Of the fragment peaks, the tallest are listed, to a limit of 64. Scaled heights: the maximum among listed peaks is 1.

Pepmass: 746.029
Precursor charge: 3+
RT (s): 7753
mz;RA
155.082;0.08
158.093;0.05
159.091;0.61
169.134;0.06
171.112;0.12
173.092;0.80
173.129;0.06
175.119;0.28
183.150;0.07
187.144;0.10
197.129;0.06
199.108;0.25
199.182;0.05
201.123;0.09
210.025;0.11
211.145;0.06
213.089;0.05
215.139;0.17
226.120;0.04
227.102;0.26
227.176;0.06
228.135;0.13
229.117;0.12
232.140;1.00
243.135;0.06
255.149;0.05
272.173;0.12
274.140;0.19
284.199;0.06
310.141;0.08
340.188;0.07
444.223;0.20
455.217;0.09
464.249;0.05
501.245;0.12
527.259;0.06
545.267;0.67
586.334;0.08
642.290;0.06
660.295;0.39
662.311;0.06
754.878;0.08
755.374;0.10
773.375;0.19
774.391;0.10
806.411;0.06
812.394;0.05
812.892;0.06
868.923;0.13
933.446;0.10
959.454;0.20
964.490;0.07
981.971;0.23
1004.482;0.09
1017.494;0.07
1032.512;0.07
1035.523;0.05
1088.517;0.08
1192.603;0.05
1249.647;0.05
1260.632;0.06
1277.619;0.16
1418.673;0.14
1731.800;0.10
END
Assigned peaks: [(175.12, "y1 +R"), (232.14, "y2 +G"), (444.22, "y4 +PD"), (545.27, "y5 +T"), (660.30, "y6 +D"), (773.38, "y7 +I"), (959.45, "y8 +W"), (754.88, "y13 2+"), (812.39, "y14 2+ +D"), (868.92, "y15 2+ +I"), (933.45, "y16 2+ +E"), (981.97, "y17 2+ +P"), (1032.51, "y18 2+ +T"), (173.09, "b2 +TA"), (274.14, "b3 +T"), (1277.62, "b12"), (158.09, "y1-NH3"), (527.26, "y5-H2O"), (642.29, "y6-H2O"), (755.37, "y7-H2O"), (155.08, "b2-H2O"), (171.11, "int(TP-CO)"), (187.14, "int(TL-CO)"), (197.13, "int(TL-H2O)"), (199.11, "int(TP)"), (201.12, "int(ID-CO)"), (213.09, "int(PD)"), (215.14, "int(TL)"), (227.10, "int(PE)"), (229.12, "int(ID)"), (243.14, "int(EI)"), (340.19, "int(PEI)"), (455.22, "int(PEID)"), (159.09, "W immonium"), (812.89, "y14 2+ isotope")]
Sequence: TATPEIDLATLEWIDTPDGR + a sodium ion in place of a proton (+21.982 Da) (site open) (fairly high, 90%)
Neutral mass: 2235.065 Da

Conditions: Protease used: trypsin. The measurements used Q Exactive Plus as the mass spectrometer and HCD for fragmentation.